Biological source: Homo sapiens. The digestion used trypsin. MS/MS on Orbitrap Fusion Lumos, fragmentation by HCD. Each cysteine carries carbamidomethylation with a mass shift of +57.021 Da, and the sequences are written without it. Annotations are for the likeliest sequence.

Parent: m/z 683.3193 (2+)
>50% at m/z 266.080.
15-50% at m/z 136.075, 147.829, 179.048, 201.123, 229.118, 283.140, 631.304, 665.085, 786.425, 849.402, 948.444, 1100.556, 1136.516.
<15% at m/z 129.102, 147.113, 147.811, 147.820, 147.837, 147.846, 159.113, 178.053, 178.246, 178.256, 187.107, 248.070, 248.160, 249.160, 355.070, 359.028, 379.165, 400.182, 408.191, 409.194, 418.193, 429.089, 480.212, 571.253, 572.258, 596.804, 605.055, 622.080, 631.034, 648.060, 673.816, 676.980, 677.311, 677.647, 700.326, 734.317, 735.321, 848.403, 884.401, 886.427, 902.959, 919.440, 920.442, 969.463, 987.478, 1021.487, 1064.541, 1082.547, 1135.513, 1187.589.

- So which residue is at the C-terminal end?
  Cysteine, C.

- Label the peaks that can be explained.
  a2 at 159.11, y1 at 179.05, b2 at 187.11, y2-H2O at 248.07, y2 at 266.08, internal PGQ at 283.14, y3 at 379.17, b5-H2O at 400.18, b5 at 418.19, y4 at 480.21, b8 at 700.33, b10 at 886.43, y9 at 948.44, b11-H2O at 969.46, b11 at 987.48, b12-H2O at 1082.55, b12 at 1100.56, b13 at 1187.59

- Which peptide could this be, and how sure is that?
  1) SVSGSPGQSVTISC | 0.99

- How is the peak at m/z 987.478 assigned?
  The identity of the m/z 987.478 peak is b11: the first 11 residues (SVSGSPGQSVT), charge 1+.

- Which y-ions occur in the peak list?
  y1, y2, y3, y4 and y9.

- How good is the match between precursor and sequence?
  theoretical_mz=683.3194; error=-0.1 ppm.